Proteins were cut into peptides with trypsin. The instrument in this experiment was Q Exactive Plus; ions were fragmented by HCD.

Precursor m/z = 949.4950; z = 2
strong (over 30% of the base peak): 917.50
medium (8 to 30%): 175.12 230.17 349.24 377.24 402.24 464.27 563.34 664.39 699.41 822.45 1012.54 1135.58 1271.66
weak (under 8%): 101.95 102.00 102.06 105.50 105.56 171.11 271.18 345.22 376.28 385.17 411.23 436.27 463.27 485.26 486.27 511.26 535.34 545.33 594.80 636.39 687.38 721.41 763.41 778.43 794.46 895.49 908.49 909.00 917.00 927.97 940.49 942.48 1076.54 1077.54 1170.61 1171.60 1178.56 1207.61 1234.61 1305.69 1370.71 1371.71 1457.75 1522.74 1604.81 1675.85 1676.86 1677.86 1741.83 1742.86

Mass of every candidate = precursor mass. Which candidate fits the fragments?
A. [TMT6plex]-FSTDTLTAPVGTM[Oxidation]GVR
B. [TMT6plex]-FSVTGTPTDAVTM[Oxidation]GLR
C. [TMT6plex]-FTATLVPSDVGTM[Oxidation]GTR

Candidate B: [TMT6plex]-FSVTGTPTDAVTM[Oxidation]GLR. b and y ions matched: 3 for A, 13 for B and 2 for C.

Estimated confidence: near certain, 99%
Marked peaks: y1 175.12, cleaved tag 230.17, y2-NH3 271.18, y3 345.22, a1 349.24, b1 377.24, int PTDA 385.17, a2 436.27, b2 464.27, a3 535.34, b3-H2O 545.33, b3 563.34, a4 636.39, b4 664.39, y7-CH4SO 699.41, b5 721.41, y7 763.41, a6 794.46, b6 822.45, prec-CH4SO(2+) 917.50, prec-H2O(2+) 940.49, y10-CH4SO 1012.54, y10 1076.54, y10 isotope 1077.54, b9 1135.58, y12-CH4SO 1170.61, y12 1234.61, y13-CH4SO 1271.66, b11 1305.69, y15-CH4SO 1457.75